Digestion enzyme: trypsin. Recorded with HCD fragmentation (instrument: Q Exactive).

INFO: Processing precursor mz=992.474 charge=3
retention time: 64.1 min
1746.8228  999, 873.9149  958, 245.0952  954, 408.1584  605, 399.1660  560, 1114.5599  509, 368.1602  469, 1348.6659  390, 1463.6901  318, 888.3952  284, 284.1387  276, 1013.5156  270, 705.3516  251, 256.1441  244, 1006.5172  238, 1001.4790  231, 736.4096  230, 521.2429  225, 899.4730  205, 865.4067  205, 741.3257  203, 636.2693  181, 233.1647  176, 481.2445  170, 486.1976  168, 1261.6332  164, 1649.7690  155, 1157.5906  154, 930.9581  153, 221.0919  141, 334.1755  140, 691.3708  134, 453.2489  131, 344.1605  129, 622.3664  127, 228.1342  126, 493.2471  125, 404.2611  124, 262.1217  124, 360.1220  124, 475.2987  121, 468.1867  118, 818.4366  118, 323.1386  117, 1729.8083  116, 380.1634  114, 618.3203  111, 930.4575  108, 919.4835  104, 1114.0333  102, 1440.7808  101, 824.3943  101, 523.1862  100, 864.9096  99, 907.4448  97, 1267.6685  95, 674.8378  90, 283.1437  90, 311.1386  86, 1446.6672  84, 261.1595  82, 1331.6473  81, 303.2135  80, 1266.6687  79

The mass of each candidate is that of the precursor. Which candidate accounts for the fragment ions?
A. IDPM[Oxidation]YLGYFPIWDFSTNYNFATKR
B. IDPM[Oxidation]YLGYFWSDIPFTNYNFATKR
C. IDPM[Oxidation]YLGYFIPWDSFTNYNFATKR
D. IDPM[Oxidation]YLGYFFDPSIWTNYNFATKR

C, sequence IDPM[Oxidation]YLGYFIPWDSFTNYNFATKR. b and y ions matched in the spectrum: 15 for A, 12 for B, 18 for C and 11 for D.

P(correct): 99%
Identified fragments:
1746.8228  y14
873.9149  y14 2+
245.0952  internal PM[Oxidation]
408.1584  internal PM[Oxidation]Y
399.1660  internal PWD
1114.5599  y9
368.1602  internal GYF
1348.6659  y11
1463.6901  y12
284.1387  internal PW
1013.5156  y8
256.1441  internal PW-CO
736.4096  y6
521.2429  internal PM[Oxidation]YL
899.4730  y7
865.4067  y14-NH3 2+
741.3257  internal PM[Oxidation]YLGY
636.2693  b5
233.1647  internal FI-CO
481.2445  internal LGYF
486.1976  internal PWDS
1261.6332  y10
1649.7690  y13
930.9581  y15 2+ iso1
221.0919  internal GY
334.1755  internal YLG
622.3664  y5
404.2611  y3
360.1220  internal DPM[Oxidation]
475.2987  y4
1729.8083  y14-NH3
930.4575  y15 2+
1114.0333  y18 2+
523.1862  internal DPM[Oxidation]Y
864.9096  y14-H2O 2+
674.8378  y11 2+
283.1437  internal YF-CO
311.1386  internal YF
1446.6672  y12-NH3
261.1595  internal FI
1331.6473  y11-NH3
303.2135  y2